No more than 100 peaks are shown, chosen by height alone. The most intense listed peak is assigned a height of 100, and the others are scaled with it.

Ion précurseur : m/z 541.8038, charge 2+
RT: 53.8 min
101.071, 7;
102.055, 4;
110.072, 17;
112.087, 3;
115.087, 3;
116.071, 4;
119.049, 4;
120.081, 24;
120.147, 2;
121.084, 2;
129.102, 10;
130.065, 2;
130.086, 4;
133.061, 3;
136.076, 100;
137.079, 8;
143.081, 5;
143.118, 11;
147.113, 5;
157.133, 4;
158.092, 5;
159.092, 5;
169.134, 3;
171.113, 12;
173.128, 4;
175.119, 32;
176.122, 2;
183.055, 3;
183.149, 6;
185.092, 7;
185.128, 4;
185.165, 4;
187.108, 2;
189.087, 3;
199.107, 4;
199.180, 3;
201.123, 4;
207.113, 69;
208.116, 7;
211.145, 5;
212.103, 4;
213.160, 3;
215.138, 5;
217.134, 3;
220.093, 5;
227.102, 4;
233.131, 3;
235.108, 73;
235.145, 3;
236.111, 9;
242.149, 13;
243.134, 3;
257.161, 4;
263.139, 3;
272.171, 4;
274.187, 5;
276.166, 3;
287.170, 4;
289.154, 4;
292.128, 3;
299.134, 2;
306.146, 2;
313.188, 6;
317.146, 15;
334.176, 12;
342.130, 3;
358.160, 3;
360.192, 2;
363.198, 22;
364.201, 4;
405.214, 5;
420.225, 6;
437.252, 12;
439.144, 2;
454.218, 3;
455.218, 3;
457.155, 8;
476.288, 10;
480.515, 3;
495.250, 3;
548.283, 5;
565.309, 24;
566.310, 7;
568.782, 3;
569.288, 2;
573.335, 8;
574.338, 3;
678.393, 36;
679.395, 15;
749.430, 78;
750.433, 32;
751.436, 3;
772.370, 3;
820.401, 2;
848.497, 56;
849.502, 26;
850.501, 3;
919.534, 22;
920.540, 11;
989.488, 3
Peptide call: YAVALQYVR
Confidence: 0.99
Calculated mass: 1081.5920 Da
Error: +0.9 ppm
Share of listed intensity explained: 71%
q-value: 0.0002
Taxon: Drosophila melanogaster
Residues whose order the peaks leave open: none
Assignments:
imm Q: 101.07
imm R-17: 112.09
imm Y: 136.08
imm Y isotope: 137.08
internal AV-28: 143.12
internal AL-28: 157.13
y1-17: 158.09
internal AV: 171.11
y1: 175.12
y1 isotope: 176.12
internal AL: 185.13
a2: 207.11
a2 isotope: 208.12
b2: 235.11
internal YV-28: 235.15
b2 isotope: 236.11
internal LQ: 242.15
y2-17: 257.16
internal YV: 263.14
y2: 274.19
internal QY: 292.13
internal ALQ: 313.19
b3: 334.18
b4: 405.21
y3-17: 420.23
y3: 437.25
y4-17: 548.28
y4: 565.31
y4 isotope: 566.31
y5: 678.39
y5 isotope: 679.40
y6: 749.43
y6 isotope: 750.43
y6 2nd isotope: 751.44
y7: 848.50
y7 isotope: 849.50
y7 2nd isotope: 850.50
y8: 919.53
y8 isotope: 920.54

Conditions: Sample: Drosophila melanogaster. Enzymatic digestion was performed using trypsin. The spectra come from Q Exactive, and fragmentation was by HCD.